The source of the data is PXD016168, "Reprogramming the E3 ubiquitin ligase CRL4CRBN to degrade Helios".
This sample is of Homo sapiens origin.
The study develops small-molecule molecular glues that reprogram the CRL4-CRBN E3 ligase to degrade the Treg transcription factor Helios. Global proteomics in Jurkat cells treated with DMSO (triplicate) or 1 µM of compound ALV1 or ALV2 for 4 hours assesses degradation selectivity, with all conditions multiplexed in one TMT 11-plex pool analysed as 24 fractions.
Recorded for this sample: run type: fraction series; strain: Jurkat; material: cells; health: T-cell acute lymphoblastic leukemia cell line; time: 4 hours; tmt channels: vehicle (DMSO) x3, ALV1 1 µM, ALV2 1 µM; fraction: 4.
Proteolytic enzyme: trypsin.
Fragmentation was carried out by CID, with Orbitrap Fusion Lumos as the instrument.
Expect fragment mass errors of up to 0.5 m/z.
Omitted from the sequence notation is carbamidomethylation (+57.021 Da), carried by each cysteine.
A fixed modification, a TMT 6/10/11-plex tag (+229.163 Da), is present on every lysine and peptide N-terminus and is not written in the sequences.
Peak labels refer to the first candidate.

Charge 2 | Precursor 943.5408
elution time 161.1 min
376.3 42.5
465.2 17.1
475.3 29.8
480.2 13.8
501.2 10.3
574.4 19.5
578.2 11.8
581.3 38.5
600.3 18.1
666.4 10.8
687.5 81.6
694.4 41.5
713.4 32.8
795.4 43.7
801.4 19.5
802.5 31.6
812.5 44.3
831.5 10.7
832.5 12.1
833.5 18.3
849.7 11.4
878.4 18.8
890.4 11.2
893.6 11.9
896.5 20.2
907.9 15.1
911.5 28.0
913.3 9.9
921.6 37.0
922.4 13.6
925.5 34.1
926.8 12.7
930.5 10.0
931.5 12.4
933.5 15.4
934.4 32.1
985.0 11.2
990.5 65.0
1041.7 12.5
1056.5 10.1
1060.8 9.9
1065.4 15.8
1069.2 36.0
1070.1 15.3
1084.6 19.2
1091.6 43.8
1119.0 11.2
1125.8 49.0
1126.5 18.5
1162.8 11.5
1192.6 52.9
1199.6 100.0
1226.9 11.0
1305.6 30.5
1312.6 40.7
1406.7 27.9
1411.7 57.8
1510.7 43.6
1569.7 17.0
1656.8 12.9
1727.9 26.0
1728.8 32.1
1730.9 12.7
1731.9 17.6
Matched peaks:
m/z 376.3: y1
m/z 475.3: y2
m/z 480.2: b2
m/z 574.4: y3
m/z 581.3: b3
m/z 666.4: a4
m/z 687.5: y4
m/z 694.4: b4
m/z 795.4: b5
m/z 802.5: y5
m/z 878.4: b6-H2O
m/z 896.5: b6
m/z 933.5: y6
m/z 934.4: p-H2O^2+
m/z 990.5: y7
m/z 1056.5: a8
m/z 1084.6: b8
m/z 1091.6: y8
m/z 1192.6: y9
m/z 1199.6: b9
m/z 1305.6: y10
m/z 1312.6: b10
m/z 1406.7: y11
m/z 1411.7: b11
m/z 1510.7: b12
m/z 1569.7: y12
Potential peptides: {"SYTLTTGMDLVVK": 0.99}
Monoisotopic mass: 1885.0636 Da
Error: +1.8 ppm
Cleavages seen: 12 of 12
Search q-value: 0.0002
Species: Homo sapiens
Neutral mass: 1885.067 Da
Stretches of unproven order: none